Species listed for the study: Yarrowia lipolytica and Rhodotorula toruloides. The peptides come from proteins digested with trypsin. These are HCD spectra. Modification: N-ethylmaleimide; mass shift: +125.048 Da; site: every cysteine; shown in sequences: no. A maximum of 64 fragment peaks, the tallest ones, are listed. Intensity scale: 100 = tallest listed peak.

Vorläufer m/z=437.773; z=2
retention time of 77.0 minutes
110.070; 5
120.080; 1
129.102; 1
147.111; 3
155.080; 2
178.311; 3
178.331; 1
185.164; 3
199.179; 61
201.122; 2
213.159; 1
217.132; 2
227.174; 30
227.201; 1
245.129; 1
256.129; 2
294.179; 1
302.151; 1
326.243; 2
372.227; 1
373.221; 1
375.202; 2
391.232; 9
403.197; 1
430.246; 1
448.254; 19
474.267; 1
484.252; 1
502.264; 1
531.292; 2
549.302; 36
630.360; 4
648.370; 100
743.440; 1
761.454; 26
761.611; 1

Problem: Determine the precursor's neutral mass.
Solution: 873.531 Da, from (m/z − 1.00728) × 2.

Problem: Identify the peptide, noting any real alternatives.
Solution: LLVTGPFK, 99%

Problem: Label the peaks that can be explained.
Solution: 120.08 [immonium F] | 129.10 [y1-H2O] | 147.11 [y1] | 155.08 [internal-GP] | 185.16 [internal-LV-CO] | 199.18 [a2] | 201.12 [internal-VT] | 213.16 [internal-LV] | 217.13 [internal-PF-CO] | 227.17 [b2] | 245.13 [internal-PF] | 256.13 [internal-TGP] | 294.18 [y2] | 302.15 [internal-GPF] | 326.24 [b3] | 372.23 [y7-H2O^2] | 373.22 [y3-H2O] | 391.23 [y3] | 403.20 [internal-TGPF] | 430.25 [y4-H2O] | 448.25 [y4] | 531.29 [y5-H2O] | 549.30 [y5] | 630.36 [y6-H2O] | 648.37 [y6] | 743.44 [y7-H2O] | 761.45 [y7]

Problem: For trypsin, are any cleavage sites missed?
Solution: Count: 0.

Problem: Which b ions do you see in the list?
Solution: b2 and b3.